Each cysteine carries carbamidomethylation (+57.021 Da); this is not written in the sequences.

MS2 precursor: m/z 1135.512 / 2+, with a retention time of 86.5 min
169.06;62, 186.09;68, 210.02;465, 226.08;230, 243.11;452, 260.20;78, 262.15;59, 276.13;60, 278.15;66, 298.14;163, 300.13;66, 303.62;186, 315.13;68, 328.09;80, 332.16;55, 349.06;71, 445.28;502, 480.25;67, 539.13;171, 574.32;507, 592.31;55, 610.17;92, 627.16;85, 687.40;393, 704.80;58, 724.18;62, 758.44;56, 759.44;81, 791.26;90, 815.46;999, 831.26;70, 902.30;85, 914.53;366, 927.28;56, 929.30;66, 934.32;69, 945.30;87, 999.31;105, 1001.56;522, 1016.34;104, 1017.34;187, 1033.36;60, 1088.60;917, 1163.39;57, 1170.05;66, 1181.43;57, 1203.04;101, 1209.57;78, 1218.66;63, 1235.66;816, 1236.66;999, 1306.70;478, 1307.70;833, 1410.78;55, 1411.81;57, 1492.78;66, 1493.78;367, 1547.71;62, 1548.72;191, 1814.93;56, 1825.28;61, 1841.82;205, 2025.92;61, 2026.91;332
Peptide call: QGQCGSCWAFSSVGALEGQLK, good
Mods: only the fixed ones
Formula: C96H148N28O32S2
Monoisotopic mass: 2269.0256 Da
Explained intensity: 52%
Measured neutral mass: 2269.009 Da
Fragment matches: 815.46 is y(8), 1236.66 is y(12) isotope, 1088.60 is y(11), 1235.66 is y(12), 1001.56 is y(10), 574.32 is y(5), 445.28 is y(4), 1306.70 is y(13), 687.40 is y(6), 914.53 is y(9), 260.20 is y(2), 315.13 is internal EGQ, 186.09 is b(2), 1492.78 is y(14), 169.06 is b(2)-NH3, 758.44 is y(7)

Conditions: The sample material stems from Homo sapiens. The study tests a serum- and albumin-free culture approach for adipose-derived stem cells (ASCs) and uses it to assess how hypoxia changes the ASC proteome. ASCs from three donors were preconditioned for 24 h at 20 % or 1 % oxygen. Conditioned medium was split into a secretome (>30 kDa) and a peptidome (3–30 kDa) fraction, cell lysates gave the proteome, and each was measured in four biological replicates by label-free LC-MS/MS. Conditions of this sample: strain: primary adipose-derived stem cells; medium: StemPro E8 serum- and albumin-free medium; time: 24 h preconditioning; method: nanoUPLC C18 reversed phase, Q Exactive Plus, positive mode, label-free. Fragmentation was done with HCD.